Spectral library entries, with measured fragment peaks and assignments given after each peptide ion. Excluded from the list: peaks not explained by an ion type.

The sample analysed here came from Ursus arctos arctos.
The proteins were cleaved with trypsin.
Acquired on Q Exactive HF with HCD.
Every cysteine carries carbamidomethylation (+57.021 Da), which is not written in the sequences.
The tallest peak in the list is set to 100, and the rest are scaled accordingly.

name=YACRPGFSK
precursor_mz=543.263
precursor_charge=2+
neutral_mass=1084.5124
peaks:
84.081 = 31 (Imm-K-NH3); 120.081 = 4 (Imm-F); 129.102 = 31 (y1-H2O); 130.086 = 17 (y1-NH3); 133.043 = 8 (Imm-C(cam));
136.076 = 100 (Imm-Y); 147.113 = 21 (y1); 207.113 = 41 (a2); 216.135 = 6 (y2-H2O); 234.145 = 18 (y2);
235.108 = 11 (b2); 426.213 = 7 (y7++); 461.731 = 15 (y8++); 534.752 = 4 (prec-NH3++); 535.289 = 12 (y5);
551.240 = 11 (b4); 705.314 = 9 (b6); 833.409 = 5 (y7-H2O); 834.394 = 5 (y7-NH3); 851.420 = 34 (y7);
904.444 = 5 (y8-H2O); 911.420 = 9 (a8); 922.456 = 31 (y8); 939.413 = 8 (b8)
Estimated probability: 99%

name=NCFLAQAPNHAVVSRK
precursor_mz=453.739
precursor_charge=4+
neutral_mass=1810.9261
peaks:
129.102 = 100 (y1-H2O); 147.113 = 11 (y1); 275.081 = 32 (b2); 398.742 = 21 (y7++); 422.148 = 47 (b3);
489.315 = 19 (y4); 495.780 = 16 (y9-NH3++); 504.292 = 37 (y9++); 535.232 = 22 (b4); 539.809 = 28 (y10++);
588.383 = 26 (y5); 595.328 = 16 (y11-NH3++); 606.270 = 10 (b5); 639.358 = 12 (y12++); 659.421 = 39 (y6);
796.480 = 19 (y7); 1007.577 = 11 (y9)
Estimated probability: 99%